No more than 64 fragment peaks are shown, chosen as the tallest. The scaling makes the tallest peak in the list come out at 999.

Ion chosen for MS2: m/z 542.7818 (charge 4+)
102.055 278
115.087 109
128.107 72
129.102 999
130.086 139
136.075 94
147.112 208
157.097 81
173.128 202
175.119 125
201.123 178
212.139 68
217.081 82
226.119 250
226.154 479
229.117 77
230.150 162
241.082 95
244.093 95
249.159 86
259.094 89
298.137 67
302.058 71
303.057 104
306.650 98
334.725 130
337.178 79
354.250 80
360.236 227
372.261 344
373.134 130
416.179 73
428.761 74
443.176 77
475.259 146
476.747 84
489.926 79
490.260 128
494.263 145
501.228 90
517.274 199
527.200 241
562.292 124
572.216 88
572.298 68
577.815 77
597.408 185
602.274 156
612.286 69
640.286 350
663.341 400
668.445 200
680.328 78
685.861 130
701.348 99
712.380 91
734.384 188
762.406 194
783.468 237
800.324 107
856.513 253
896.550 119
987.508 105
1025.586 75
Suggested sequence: VTKNEEPSEEEIDAPKPKK
Certainty: secure, 99%
PTMs: none
Precursor error: -1.3 ppm
Species: Homo sapiens
Measured neutral mass: 2167.098 Da
Residues whose order the peaks leave open: V1-T2, K3-E5, S8-E9, P15-K16, P17-K18
Interpreted peaks:
y1: 147.112
y3: 372.261
y5: 597.408
y6: 668.445
y6(2+): 334.725
y7: 783.468
y8: 896.550
y9: 1025.586
y10(2+): 577.815
y12(2+): 685.861
y13(2+): 734.384
y13(3+): 489.926
b2: 201.123
b5: 572.298
b6: 701.348
y1-H2O: 129.102
y1-NH3: 130.086
y3-H2O: 354.250
a2: 173.128
NEE internal: 373.134
EEPS internal: 443.176
KNEE internal: 501.228
PSEEE internal: 572.216
immonium E: 102.055
y13(3+)+i: 490.260

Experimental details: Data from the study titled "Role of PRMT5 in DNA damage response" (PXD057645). Sample organism: Homo sapiens. The sample: treatment: untreated. Digestion protease: trypsin. Which instrument and fragmentation? Orbitrap Exploris 240 and HCD.